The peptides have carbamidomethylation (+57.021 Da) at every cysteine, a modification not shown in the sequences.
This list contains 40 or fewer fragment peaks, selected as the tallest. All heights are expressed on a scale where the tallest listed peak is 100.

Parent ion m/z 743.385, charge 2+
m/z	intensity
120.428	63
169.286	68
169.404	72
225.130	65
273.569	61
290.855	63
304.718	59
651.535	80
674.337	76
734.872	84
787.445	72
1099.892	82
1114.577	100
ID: NKEAQQLIEEQR
ID confidence: 90%
Competing matches: nothing close
PTMs: none; Formula: C61H104N20O23; Bond coverage: 3 of 11; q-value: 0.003; Protein's organism: Bacillus subtilis; Stretches of unproven order: N1-E3, A4-Q6, I8-R12
Annotation:
674.337: y5+
734.872: prec-NH3++
787.445: y6+
1114.577: y9+

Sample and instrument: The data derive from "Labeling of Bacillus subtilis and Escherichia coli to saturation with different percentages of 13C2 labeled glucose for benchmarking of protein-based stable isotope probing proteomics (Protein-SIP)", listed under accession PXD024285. Species in the dataset: Escherichia coli and Bacillus subtilis subsp. subtilis 6051-HGW. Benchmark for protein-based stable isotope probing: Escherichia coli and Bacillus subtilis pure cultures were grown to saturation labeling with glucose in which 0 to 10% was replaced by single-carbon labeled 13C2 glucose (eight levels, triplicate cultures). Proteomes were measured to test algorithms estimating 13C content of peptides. Experimental condition: strain: ATCC 6051; material: cells; medium: Bacillus minimal medium with glucose; treatment: glucose-2-13C labeling; dose: 0% 13C2 glucose (natural abundance). Digestion was done with trypsin. MS instrument: Q Exactive Plus | fragmentation: HCD.